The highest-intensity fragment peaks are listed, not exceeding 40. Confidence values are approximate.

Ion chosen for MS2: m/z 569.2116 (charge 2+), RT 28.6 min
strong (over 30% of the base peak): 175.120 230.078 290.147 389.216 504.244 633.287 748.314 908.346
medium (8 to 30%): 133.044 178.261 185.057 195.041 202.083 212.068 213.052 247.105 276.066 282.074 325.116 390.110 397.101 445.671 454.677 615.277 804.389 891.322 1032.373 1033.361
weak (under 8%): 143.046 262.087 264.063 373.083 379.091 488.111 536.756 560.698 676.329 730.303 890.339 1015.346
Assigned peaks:
y1+	175.120
y2+	290.147
y3+	389.216
y4+	504.244
y5+	633.287
y6+	748.314
y7+	908.346
y7++	454.677
b2+	230.078
b3+	390.110
y5-H2O+	615.277
y6-H2O+	730.303
y7-H2O+	890.339
y7-NH3+	891.322
y7-H2O++	445.671
b2-H2O+	212.068
b2-NH3+	213.052
b3-NH3+	373.083
b4-NH3+	488.111
a2+	202.083
p-NH3++	560.698
int C[+57.0215]D	276.066
immonium C(cam)	133.044
Sequence: DNC[+57.0215]DEDVDR, 99%
Molecular formula: C41H64N14O22S; Precursor error: +4.1 ppm; Explained intensity: 78%; Bonds covered: 7 of 8; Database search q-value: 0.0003; Protein: Cysteine desulfurase (RHE_PD00222, Q79BF2); Position in protein: 358-366; Measured neutral mass: 1136.409 Da

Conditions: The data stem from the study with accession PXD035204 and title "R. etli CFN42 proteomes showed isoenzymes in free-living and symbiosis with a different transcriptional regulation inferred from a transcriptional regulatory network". Organism of origin: Rhizobium etli CFN 42. Experimental condition: strain: CFN42; material: bacteroids from root nodules; setting: symbiosis with Phaseolus vulgaris; time: 18 days post-inoculation. Enzyme used for proteolysis: trypsin. The instrument was LTQ, and the fragmentation method was HCD.